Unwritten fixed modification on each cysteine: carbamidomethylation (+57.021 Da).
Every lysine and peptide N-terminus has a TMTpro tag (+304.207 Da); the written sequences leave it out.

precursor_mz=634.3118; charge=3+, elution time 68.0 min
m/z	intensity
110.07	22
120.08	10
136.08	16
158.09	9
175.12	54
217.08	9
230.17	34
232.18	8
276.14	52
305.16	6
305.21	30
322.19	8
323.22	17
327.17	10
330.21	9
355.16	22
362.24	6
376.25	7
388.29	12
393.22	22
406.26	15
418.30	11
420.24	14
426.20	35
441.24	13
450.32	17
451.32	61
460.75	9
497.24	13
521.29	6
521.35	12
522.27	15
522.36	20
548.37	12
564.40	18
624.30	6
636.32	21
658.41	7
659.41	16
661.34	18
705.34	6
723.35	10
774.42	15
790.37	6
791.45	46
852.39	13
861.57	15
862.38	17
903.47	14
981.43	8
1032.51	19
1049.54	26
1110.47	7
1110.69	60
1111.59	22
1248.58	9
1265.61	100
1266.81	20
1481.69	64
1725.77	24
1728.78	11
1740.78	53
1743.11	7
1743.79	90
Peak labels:
  175.12 y1
  322.19 y2
  393.22 y3
  522.27 y4
  791.45 y6
  460.75 y7(2+)
  1049.54 y8
  1265.61 y10
  1481.69 y12
  420.24 b1
  521.29 b2
  636.32 b3
  723.35 b4
  852.39 b5
  981.43 b6
  1110.47 b7
  790.37 b11(2+)
  158.09 y1-NH3
  305.16 y2-NH3
  661.34 y5-NH3
  774.42 y6-NH3
  903.47 y7-NH3
  1032.51 y8-NH3
  1248.58 y10-NH3
  624.30 y10-H2O(2+)
  705.34 b4-H2O
  120.08 immonium F
  305.21 tag ion
Peptide call: DTDSEEEIREAFR (confidence 0.99)
Theoretical neutral mass: 1899.9135 Da
Precursor error: +0.0 ppm
Bonds covered: 11 of 12

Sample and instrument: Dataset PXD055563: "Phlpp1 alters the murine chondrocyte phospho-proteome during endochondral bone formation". Organism of origin: Mus musculus. Experimental condition: material: chondrocytes; extract: total protein (unenriched); fraction: 04. For digestion, trypsin was used. For these measurements the instrument was Orbitrap Fusion Lumos.